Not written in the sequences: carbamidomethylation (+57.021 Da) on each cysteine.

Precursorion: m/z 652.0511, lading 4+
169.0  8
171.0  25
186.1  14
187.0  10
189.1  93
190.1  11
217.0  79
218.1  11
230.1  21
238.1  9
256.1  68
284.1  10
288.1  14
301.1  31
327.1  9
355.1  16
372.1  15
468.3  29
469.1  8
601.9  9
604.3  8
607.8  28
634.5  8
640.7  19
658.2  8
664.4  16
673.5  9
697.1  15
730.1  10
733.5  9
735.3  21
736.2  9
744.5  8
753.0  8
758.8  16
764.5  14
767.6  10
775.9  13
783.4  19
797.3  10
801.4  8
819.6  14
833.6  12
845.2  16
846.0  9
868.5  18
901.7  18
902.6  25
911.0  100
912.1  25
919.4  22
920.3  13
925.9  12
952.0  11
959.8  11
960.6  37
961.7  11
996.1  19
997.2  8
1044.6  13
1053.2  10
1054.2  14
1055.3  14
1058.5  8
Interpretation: SEANDAVNS(ph)STK(+8)EEK(+8)GEEK(+8)PDTK(+8)
How sure: 0.70
Not ruled out: SEANDAVNSS(ph)TK(+8)EEK(+8)GEEK(+8)PDTK(+8), probability 0.25
The doubt is over which residue is modified.
Taxon: Homo sapiens
Annotated peaks (best match): 186.1 y3^2+, 189.1 a2, 217.0 b2, 238.1 y2-18, 256.1 y2, 288.1 b3, 468.3 y4, 469.1 y4 iso1, 604.3 y5, 673.5 y17^3+, 733.5 y6, 775.9 b14^2+ or y13^2+, 801.4 b8, 819.6 y14^2+, 911.0 y16-98^2+, 919.4 y8, 920.3 y8 iso1, 996.1 y18-98^2+, 1055.3 b10, 1058.5 b11-98

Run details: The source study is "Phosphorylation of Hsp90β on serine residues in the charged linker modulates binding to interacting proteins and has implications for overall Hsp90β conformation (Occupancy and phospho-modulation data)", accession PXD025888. Biological source: Homo sapiens. The instrument in this experiment was Orbitrap Fusion. Fragment m/z values are accurate only to about 0.5.